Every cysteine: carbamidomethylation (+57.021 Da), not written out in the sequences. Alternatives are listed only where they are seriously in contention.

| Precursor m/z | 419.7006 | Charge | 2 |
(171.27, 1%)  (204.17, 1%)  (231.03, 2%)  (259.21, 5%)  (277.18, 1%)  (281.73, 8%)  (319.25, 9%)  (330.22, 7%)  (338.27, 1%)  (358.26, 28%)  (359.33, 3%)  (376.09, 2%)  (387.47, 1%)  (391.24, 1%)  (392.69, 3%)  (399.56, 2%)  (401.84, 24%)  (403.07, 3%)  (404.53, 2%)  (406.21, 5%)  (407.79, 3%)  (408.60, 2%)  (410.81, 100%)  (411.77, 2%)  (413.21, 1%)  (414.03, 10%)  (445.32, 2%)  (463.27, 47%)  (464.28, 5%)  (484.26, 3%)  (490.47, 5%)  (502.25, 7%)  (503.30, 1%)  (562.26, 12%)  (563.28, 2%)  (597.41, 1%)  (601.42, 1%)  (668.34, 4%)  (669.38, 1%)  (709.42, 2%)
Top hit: EFVGSDGK (0.99)
Mods: none
Theoretical neutral mass: 837.3868 Da
Mass error: -0.2 ppm
Matched intensity: 73%
Identified fragments:
319.25,y3
406.21,y4
463.27,y5
562.26,y6
281.73,y6(2+)
445.32,y5-H2O
259.21,b2-H2O
358.26,b3-H2O
502.25,b5-H2O
410.81,precursor-H2O(2+)
359.33,b3-H2O isotope
464.28,y5 isotope
503.30,b5-H2O isotope
563.28,y6 isotope

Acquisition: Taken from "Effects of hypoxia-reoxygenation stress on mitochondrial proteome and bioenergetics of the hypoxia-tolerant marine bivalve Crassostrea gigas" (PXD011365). Sample from Magallana gigas. Sample conditions: material: gill mitochondria; extract: phosphoprotein-enriched mitochondrial proteins. The proteins were cleaved with trypsin. The fragment scans are low resolution (about ±0.5 m/z).